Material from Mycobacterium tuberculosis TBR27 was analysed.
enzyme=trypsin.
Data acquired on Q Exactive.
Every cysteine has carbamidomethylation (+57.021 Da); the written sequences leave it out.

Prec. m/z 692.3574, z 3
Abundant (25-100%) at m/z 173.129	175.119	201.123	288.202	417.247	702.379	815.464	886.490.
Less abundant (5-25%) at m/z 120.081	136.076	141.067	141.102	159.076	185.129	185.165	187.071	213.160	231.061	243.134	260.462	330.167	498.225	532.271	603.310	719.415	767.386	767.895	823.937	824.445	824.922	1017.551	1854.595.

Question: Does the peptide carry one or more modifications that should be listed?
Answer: No, there is none to report.

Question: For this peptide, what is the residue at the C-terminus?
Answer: R, arginine.

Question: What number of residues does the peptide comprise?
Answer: The peptide has 20 residues.

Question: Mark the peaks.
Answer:
internal-AS-H2O: 141.067
internal-AS: 159.076
a2: 173.129
y1: 175.119
internal-AI: 185.129
internal-IV-CO: 185.165
internal-AD: 187.071
b2: 201.123
internal-IV: 213.160
internal-IE: 243.134
b3: 330.167
y3: 417.247
y4: 532.271
y5: 603.310
y6: 702.379
y7: 815.464
y9: 1017.551

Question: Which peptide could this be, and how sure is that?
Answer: TVEVTADAASIMAIVADIER
Confidence: 99%

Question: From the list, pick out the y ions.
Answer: y1, y3, y4, y5, y6, y7 and y9.

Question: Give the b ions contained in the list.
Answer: b2 and b3.

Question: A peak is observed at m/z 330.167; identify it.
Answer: m/z 330.167 = b3; the first 3 residues (TVE), charge 1+.